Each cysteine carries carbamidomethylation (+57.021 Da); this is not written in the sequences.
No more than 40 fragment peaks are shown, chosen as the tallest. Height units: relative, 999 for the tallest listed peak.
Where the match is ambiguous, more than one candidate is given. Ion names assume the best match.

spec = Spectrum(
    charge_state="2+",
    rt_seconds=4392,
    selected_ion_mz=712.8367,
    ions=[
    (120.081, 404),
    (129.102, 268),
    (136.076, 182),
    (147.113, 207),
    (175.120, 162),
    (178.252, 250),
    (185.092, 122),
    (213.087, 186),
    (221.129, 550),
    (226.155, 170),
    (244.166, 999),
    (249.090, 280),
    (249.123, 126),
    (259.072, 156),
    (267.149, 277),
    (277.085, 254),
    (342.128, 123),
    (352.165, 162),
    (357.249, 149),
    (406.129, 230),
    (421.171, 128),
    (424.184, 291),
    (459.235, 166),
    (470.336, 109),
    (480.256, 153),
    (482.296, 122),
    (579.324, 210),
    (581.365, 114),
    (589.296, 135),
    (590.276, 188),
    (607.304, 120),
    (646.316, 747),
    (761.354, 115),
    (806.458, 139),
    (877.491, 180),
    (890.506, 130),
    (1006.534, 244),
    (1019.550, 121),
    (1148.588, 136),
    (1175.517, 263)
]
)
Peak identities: 147.113 y1, 244.166 y2, 357.249 y3, 470.336 y4, 890.506 y8, 1019.550 y9, 1148.588 y10, 277.085 b2, 406.129 b3, 129.102 y1-H2O, 226.155 y2-H2O, 213.087 b2-CH4SO, 259.072 b2-H2O, 342.128 b3-CH4SO, 249.090 a2, 421.171 int(GTFD), 120.081 imm(F)
Proposed sequence: M[+15.9949]EEEGTFDLLPK
Estimated confidence: confident
Elemental formula: C62H97N13O23S
Matched intensity: 45%
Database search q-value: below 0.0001

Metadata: Origin (species): Moorella thermoacetica ATCC 39073. Sample details: strain: ATCC 39073. The enzyme used for digestion was trypsin. Acquisition details: instrument Orbitrap Fusion Lumos, fragmentation HCD.